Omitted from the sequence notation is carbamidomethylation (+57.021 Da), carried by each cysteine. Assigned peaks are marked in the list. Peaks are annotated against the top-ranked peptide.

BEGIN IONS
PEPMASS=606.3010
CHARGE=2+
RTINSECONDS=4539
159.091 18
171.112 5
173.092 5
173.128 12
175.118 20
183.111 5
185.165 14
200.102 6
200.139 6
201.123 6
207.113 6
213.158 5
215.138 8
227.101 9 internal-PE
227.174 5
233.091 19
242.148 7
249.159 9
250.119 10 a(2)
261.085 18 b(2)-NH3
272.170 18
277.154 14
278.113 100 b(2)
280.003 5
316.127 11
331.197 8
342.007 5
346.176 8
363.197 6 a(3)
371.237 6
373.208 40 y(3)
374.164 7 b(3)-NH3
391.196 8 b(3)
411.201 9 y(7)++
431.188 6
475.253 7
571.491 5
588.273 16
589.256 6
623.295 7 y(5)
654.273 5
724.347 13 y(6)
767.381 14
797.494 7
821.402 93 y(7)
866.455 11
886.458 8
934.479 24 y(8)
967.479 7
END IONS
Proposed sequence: YNLPTSYPEK
Reliability: 0.99
Other candidates: none
Mods: none | Molecular formula: C56H82N12O18 | Theoretical neutral mass: 1210.5870 Da | Cleavages seen: 5 of 9 | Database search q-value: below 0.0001 | Source protein: Ribonuclease R (rnr, O67834) | Location: 211-220 | Species: Aquifex aeolicus | Observed mass: 1210.587 Da | Residues the ladder does not order: Y1-N2, S6-Y7, P8-K10

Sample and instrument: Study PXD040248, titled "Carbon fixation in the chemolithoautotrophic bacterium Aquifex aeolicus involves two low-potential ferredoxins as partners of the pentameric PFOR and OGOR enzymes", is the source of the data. This sample is of Aquifex aeolicus origin. Cells lysed, total soluble and membrane proteins solubilised in 5% SDS, trypsin digested on S-Trap micro columns; nano-LC C18 (EASY-spray) on Q Exactive Plus, top-10 data-dependent acquisition, Proteome Discoverer/Sequest search. Sample details: strain: VF5; material: cells; medium: SME mineral medium with thiosulfate under H2/CO2; time: late exponential phase; extract: total protein extract (5% SDS), S-Trap digestion. Proteolysis was carried out with trypsin. The technique used to fragment the peptides was HCD.